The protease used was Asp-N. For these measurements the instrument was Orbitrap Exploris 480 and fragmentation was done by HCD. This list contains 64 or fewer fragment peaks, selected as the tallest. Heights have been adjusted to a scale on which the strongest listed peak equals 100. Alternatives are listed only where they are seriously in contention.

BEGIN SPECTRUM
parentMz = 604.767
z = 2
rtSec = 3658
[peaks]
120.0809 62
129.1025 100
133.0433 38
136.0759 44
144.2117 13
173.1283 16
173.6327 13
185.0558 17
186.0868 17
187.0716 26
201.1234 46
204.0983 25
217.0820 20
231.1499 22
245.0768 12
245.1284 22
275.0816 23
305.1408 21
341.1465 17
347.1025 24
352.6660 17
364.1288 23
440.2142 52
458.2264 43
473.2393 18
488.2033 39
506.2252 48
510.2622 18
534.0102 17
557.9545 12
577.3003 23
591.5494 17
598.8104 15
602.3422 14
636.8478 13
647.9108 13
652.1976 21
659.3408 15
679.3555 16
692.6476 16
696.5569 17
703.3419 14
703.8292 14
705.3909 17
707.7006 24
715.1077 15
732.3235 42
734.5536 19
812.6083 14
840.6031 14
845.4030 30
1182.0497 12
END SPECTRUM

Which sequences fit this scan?
DEKDPFLC[Carbamidomethyl]NA
Match probability: 99%

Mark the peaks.
Imm-F 120.0809 | b6 732.3235 | b4 488.2033 | Imm-C(cam) 133.0433 | b7 845.4030 | y2-NH3 187.0716 | y2 204.0983 | y3-NH3 347.1025 | y3 364.1288 | a2 217.0820 | internal DPFL 473.2393 | y2-H2O 186.0868 | b2 245.0768

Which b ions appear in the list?
b2, b4, b6 and b7.

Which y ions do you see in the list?
y2 and y3.